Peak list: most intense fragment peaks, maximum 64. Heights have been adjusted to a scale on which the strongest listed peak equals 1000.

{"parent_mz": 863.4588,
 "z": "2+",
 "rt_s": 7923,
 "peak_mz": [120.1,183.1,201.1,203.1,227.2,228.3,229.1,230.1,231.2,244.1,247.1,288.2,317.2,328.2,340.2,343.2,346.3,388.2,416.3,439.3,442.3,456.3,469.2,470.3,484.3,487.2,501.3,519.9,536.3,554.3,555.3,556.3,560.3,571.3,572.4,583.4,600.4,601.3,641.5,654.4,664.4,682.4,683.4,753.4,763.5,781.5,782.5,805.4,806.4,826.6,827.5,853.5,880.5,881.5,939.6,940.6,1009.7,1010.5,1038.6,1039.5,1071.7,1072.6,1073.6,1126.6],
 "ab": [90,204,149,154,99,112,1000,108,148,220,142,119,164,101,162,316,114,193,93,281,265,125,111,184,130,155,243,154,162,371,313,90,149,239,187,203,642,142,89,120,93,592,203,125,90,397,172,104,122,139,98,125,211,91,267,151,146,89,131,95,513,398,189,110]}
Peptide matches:
* VMGQALPELVDQVVEV	0.99
Modified residues: none | Molecular formula: C76H128N18O25S | Monoisotopic mass: 1724.9019 Da | Backbone bonds with an ion: 10 of 15 | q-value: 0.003 | Precursor neutral mass: 1724.903 Da | Peptide ends: one end was not made by the enzyme
Peaks accounted for: a2 203.1, y2-H2O 229.1, b2 231.2, y2 247.1, b3 288.2, y3-H2O 328.2, y3 346.3, a4 388.2, b4 416.3, b5-H2O 469.2, b5-NH3 470.3, b5 487.2, b6-NH3 583.4, b6 600.4, b6 isotope 601.3, b8 826.6, b9 939.6, b9 isotope 940.6, b10 1038.6, b10 isotope 1039.5, y10 1126.6

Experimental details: The protease here was trypsin. Data were collected with HCD fragmentation on Orbitrap Fusion. The fragment scans are low resolution (about ±0.5 m/z).